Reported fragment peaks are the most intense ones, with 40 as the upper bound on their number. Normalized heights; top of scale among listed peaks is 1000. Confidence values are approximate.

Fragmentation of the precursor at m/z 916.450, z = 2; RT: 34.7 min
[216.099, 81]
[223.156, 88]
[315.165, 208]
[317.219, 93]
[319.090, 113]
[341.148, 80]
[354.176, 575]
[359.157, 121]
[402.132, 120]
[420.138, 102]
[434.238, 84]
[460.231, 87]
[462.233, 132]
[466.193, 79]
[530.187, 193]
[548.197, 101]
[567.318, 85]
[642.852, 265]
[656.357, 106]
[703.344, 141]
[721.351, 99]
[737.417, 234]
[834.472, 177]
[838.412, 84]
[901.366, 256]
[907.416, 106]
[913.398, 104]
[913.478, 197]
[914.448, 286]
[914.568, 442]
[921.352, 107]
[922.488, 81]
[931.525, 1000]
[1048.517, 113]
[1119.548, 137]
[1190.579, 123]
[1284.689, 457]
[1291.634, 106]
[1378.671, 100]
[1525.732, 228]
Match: (+42.01)-M(+15.99)ETQPQQPPPPPVAEK
Confidence: 90%
Explained intensity: 51%
Cleavages seen: 6 of 15
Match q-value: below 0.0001
Residues whose order the peaks leave open: M1-E2, P5-Q7, P10-K16
Matched peaks:
y7: 737.417
y8: 834.472
y9: 931.525
y12: 1284.689
y12²⁺: 642.852
b2: 319.090
b3: 420.138
b4: 548.197
b7: 901.366
b3-H2O: 402.132
b4-H2O: 530.187
internal-QPQ: 354.176
internal-ETQ: 359.157

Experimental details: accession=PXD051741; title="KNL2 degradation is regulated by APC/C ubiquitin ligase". Organism: Arabidopsis thaliana. Sample conditions: extract: IgG bead affinity purification, in-gel tryptic digest. The protease used was trypsin. Instrument = maXis.